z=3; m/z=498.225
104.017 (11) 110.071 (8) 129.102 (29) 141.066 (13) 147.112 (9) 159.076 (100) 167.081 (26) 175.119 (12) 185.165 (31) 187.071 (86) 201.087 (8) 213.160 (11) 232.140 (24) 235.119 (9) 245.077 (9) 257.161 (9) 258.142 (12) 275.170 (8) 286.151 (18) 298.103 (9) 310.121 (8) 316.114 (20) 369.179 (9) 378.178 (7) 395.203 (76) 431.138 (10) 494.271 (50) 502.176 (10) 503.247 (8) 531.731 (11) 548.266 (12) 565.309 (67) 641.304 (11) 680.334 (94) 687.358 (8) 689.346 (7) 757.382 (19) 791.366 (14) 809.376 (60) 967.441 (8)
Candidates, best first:
- EDPRDAEDAVYGR, confident
Modified residues: none; Calculated mass: 1491.6590 Da; Backbone bonds with an ion: 8 of 12; Observed mass: 1491.653 Da; Specificity: one end was not made by the enzyme; Residues the ladder does not order: E1-D2, P3-A6
Annotated peaks:
104.017 (11)(?) 110.071 (8)(?) 129.102 (29)(?) 141.066 (13)(?) 147.112 (9)(?) 159.076 (100)(internal DA-CO) 167.081 (26)(?) 175.119 (12)(y1) 185.165 (31)(?) 187.071 (86)(internal DA) 201.087 (8)(internal AE) 213.160 (11)(?) 232.140 (24)(y2) 235.119 (9)(?) 245.077 (9)(b2) 257.161 (9)(?) 258.142 (12)(?) 275.170 (8)(?) 286.151 (18)(?) 298.103 (9)(internal DAE-H2O) 310.121 (8)(?) 316.114 (20)(internal DAE) 369.179 (9)(?) 378.178 (7)(y3-NH3) 395.203 (76)(y3) 431.138 (10)(internal DAED) 494.271 (50)(y4) 502.176 (10)(?) 503.247 (8)(?) 531.731 (11)(?) 548.266 (12)(?) 565.309 (67)(y5) 641.304 (11)(?) 680.334 (94)(y6) 687.358 (8)(?) 689.346 (7)(?) 757.382 (19)(?) 791.366 (14)(y7-H2O) 809.376 (60)(y7) 967.441 (8)(?)

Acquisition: Derived from Bos taurus. Conditions of this sample: strain: German Holstein; material: kidney cortex and medulla; medium: total mixed ration, 15% crude protein. Cleavage enzyme: trypsin. Measured on Q Exactive HF.